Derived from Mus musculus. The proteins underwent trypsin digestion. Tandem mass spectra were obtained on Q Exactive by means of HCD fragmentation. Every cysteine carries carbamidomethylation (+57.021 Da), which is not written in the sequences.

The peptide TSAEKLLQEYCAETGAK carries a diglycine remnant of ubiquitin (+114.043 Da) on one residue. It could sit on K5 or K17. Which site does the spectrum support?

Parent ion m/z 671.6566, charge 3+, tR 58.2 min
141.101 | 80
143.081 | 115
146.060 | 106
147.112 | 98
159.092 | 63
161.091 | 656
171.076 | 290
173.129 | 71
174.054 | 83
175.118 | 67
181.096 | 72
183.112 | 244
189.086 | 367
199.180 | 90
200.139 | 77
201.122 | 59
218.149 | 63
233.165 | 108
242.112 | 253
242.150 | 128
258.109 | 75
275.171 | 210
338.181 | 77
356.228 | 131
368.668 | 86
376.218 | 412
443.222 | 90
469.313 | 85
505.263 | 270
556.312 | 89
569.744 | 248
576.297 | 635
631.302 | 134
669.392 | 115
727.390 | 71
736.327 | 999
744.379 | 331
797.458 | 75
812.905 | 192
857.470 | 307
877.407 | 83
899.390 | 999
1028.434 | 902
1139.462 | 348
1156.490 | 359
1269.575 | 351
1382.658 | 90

The modification sits at K5, so the peptide is TSAEK(+114.04)LLQEYCAETGAK. A modification at K5 accounts for y7 at 736.327, y8 at 899.390 and y9 at 1028.434, whereas one at K17 does not.

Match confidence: confident, 99%
Explained peaks:
899.390  y8
736.327  y7
1028.434  y9
161.091  a2
576.297  y6
376.218  y4
189.086  b2
1156.490  y10
1269.575  y11
1139.462  y10-NH3
857.470  b7
171.076  b2-H2O
505.263  y5
242.112  b3-H2O
569.744  y10-H2O(2+)
275.171  y3
812.905  y13(2+)
631.302  b5
356.228  internal K(+114.04)L
242.150  internal LQ
147.112  y1
443.222  internal AEK(+114.04)
1382.658  y12
556.312  internal AEK(+114.04)L
368.668  y7(2+)
469.313  internal K(+114.04)LL
200.139  y2-H2O
258.109  internal QE
218.149  y2
201.122  y2-NH3